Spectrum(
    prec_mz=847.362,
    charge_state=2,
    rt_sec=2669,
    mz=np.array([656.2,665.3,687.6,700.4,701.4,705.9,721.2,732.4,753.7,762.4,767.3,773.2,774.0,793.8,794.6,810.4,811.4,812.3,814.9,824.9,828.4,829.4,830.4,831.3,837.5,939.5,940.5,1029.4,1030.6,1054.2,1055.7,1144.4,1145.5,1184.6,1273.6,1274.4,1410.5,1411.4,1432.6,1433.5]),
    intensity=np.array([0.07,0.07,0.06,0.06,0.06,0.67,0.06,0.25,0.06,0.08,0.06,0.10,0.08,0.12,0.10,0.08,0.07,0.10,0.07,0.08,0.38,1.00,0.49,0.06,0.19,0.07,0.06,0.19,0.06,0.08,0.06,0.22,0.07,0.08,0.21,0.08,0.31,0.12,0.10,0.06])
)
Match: [Carbamidomethyl]-IIHEDGYSEEEC[Carbamidomethyl]R
Posterior probability: 0.35
Not ruled out: something else (confidence 0.65)
Neutral mass: 1692.709 Da
Annotation: 665.3 = b5, 705.9 = y11²⁺, 762.4 = y12²⁺, 1029.4 = y8, 1144.4 = y9, 1145.5 = y9 iso1, 1273.6 = y10, 1410.5 = y11, 1411.4 = y11 iso1

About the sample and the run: Source species: Canis lupus familiaris. Experimental condition: strain: MDCK; material: extracellular vesicles from conditioned medium; medium: MEM with 5% exosome-depleted FBS; extract: ultracentrifugation pellet, tryptic digest. The digesting enzyme was trypsin. Which instrument? LTQ Orbitrap Elite. MS2 resolution: low (0.5 m/z tolerance).